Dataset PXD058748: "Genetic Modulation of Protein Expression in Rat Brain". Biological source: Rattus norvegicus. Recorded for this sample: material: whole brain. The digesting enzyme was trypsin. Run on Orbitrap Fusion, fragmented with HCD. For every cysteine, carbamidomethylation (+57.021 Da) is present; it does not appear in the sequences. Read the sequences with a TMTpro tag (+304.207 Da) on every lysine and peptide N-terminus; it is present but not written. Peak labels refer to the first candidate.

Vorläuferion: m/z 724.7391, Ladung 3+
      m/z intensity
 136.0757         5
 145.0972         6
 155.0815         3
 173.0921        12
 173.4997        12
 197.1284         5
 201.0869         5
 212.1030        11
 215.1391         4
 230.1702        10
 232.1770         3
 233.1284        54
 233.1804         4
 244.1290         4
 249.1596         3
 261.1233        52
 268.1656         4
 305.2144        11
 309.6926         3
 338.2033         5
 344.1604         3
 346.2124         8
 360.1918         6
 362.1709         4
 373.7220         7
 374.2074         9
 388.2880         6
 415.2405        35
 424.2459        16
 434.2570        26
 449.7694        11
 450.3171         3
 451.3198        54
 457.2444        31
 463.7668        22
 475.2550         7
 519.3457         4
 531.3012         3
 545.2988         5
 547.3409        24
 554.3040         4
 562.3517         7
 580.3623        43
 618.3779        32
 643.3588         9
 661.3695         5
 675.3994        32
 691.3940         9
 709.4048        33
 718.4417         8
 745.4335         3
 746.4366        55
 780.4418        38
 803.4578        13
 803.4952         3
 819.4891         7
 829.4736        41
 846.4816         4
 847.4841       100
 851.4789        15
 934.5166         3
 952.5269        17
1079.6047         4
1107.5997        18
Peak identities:
451.3198	y1 +K
580.3623	y2 +E
709.4048	y3 +E
780.4418	y4 +A
851.4789	y5 +A
952.5269	y6 +T
434.2570	b1 +E
547.3409	b2 +I
618.3779	b3 +A
675.3994	b4 +G
746.4366	b5 +A
847.4841	b6 +T
1107.5997	b8 +PY
562.3517	y2-H2O
691.3940	y3-H2O
934.5166	y6-H2O
829.4736	b6-H2O
519.3457	a2
718.4417	a5
819.4891	a6
1079.6047	a8
145.0972	internal-AT-CO
155.0815	internal-AT-H2O
173.0921	internal-AT
197.1284	internal-IT-H2O
201.0869	internal-AE
215.1391	internal-IT
233.1284	internal-PY-CO
244.1290	internal-TAA
261.1233	internal-PY
344.1604	internal-TPY-H2O
362.1709	internal-TPY
374.2074	internal-PYI
475.2550	internal-TPYI
136.0757	imm. Y
305.2144	tag ion
Possible identities:
#1 EIAGATPYITAAEEK	99%
Modified residues: only the fixed ones | Chemical formula: C85[13C]14H160N18[15N]4O31 | Monoisotopic mass: 2171.1971 Da | Precursor mass error: -0.7 ppm | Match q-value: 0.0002 | Precursor neutral mass: 2171.195 Da | Order taken from the database: P7-Y8